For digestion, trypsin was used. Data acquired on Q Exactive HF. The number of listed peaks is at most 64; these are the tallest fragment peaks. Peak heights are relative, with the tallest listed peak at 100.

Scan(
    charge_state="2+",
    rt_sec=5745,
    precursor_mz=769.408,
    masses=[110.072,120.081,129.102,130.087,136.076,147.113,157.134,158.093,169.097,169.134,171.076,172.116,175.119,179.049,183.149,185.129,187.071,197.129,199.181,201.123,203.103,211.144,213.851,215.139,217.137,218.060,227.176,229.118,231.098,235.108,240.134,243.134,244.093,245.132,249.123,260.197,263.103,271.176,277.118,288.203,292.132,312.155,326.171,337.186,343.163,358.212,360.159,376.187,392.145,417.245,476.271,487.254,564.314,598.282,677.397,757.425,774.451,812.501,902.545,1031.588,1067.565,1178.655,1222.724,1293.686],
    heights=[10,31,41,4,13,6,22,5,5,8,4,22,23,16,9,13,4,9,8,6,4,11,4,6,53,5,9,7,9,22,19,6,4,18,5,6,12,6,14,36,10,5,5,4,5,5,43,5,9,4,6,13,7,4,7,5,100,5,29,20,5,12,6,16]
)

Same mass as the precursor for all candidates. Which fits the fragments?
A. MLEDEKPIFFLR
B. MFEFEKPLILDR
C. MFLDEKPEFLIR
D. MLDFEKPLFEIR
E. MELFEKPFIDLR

Choice D (MLDFEKPLFEIR).

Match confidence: 99%
Annotation: 175.119: y1 +R, 288.203: y2 +I, 417.245: y3 +E, 564.314: y4 +F, 677.397: y5 +L, 774.451: y6 +P, 902.545: y7 +K, 1031.588: y8 +E, 1178.655: y9 +F, 1293.686: y10 +D, 245.132: b2 +ML, 360.159: b3 +D, 158.093: y1-NH3, 271.176: y2-NH3, 757.425: y6-NH3, 217.137: a2, 183.149: internal PL-CO, 201.123: internal LD-CO, 211.144: internal PL, 215.139: internal EI-CO, 229.118: internal LD, 235.108: internal DF-CO, 243.134: internal EI, 249.123: internal FE-CO, 263.103: internal DF, 277.118: internal FE, 358.212: internal PLF, 376.187: internal LDF, 392.145: internal DFE, 487.254: internal PLFE, 120.081: imm. F